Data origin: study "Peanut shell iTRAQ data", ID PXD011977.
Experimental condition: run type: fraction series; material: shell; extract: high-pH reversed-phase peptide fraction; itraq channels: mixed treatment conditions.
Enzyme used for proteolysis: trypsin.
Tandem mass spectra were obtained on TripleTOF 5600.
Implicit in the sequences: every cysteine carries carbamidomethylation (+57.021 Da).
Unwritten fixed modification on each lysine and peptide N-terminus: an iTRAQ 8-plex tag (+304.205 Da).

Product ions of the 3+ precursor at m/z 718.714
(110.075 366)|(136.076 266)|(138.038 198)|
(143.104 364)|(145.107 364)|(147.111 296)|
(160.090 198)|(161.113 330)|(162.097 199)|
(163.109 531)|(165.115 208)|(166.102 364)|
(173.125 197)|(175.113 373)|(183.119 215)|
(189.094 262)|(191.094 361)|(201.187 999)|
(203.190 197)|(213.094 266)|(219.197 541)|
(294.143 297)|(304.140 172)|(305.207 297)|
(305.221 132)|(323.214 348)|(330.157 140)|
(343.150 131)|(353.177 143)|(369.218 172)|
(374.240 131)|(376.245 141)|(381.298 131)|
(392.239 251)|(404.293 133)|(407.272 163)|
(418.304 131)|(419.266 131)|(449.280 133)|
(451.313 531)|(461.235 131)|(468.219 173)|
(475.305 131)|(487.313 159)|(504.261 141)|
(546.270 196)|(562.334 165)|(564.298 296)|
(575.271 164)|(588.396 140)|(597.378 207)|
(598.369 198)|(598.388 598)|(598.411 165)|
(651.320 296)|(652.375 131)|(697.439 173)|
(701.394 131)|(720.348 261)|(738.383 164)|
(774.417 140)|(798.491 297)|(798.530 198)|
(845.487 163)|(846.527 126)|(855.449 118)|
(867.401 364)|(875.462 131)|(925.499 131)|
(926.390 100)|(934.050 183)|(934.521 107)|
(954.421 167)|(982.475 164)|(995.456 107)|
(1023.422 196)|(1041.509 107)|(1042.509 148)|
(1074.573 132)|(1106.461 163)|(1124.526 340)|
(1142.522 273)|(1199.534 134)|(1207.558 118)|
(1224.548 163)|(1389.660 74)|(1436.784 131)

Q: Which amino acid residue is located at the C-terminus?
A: That is lysine (K).

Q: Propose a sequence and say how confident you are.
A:
1. SGDSSESSTTLTVFK (0.99)

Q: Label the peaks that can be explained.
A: 392.24 is b1, 451.31 is y1, 546.27 is b3-H2O, 564.30 is b3, 598.39 is y2, 651.32 is b4, 697.44 is y3, 720.35 is b5-H2O, 798.49 is y4, 867.40 is b6, 954.42 is b7, 1142.52 is b9

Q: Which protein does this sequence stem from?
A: TATA element modulatory factor 1 TATA binding domain-containing protein (Ahy_A09g046483, A0A445BQ01), residues 47 to 61; it is shared, with other genes numbering 2.

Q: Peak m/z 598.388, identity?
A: The m/z 598.388 peak is y2, meaning the last 2 residues (FK), charge 1+.

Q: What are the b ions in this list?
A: b1, b3, b4, b6, b7 and b9.

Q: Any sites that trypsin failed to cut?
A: Count: 0.